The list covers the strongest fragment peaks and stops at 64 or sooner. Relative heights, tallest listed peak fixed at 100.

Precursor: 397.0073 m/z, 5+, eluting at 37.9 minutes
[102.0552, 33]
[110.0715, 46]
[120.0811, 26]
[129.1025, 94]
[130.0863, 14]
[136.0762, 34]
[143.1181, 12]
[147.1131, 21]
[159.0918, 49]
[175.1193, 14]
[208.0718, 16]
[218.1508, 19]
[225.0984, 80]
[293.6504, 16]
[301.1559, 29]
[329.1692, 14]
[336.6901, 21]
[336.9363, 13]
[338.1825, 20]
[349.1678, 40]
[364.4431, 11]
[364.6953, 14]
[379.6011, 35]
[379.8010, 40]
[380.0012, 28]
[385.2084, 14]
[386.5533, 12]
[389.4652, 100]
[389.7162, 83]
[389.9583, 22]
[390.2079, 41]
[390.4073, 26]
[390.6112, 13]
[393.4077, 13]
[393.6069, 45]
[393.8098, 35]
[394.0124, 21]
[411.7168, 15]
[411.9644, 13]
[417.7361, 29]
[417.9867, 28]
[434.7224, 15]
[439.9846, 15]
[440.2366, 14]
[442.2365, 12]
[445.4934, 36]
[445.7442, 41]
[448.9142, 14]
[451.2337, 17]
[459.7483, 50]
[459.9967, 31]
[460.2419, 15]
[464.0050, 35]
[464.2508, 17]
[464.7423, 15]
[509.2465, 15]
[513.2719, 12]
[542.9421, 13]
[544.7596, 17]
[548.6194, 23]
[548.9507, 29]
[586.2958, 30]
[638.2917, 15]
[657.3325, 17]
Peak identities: {"y1 +K": 147.1131, "y2 +A": 218.1508, "y4 +SH": 442.2365, "y6 +GS": 586.2958, "y6²⁺": 293.6504, "y7 +A": 657.3325, "y7²⁺": 329.1692, "y9²⁺ +PF": 451.2337, "y9³⁺": 301.1559, "y11³⁺ +KK": 386.5533, "y15³⁺": 548.6194, "y17⁵⁺ +HL": 379.6011, "b2 +SH": 225.0984, "b3 +L": 338.1825, "b5 +GN": 509.2465, "b6 +E": 638.2917, "b15³⁺": 542.9421, "y1-H2O": 129.1025, "y1-NH3": 130.0863, "prec-H2O⁵⁺": 393.4077, "prec-NH3⁵⁺": 393.6069, "Imm-E": 102.0552, "Imm-H": 110.0715, "Imm-F": 120.0811, "Imm-W": 159.0918, "y17⁵⁺+i": 379.8010, "y17⁵⁺+2i": 380.0012, "prec-NH3⁵⁺+i": 393.8098, "prec-NH3⁵⁺+2i": 394.0124, "y15³⁺+i": 548.9507}
Assignment: SHLGNEWKKPFAGSSHAK
Confidence in the match: 0.99
Alternatives: none found
Mods: none
Formula: C89H133N27O25
Explained intensity: 49%
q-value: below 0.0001
Measured neutral mass: 1980.000 Da

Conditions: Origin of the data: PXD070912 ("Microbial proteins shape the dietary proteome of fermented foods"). Experimental condition: material: tempeh; extract: SDS lysate, S-Trap tryptic peptides. Proteins were digested with trypsin. MS2 spectra: HCD, acquired on Orbitrap Exploris 480.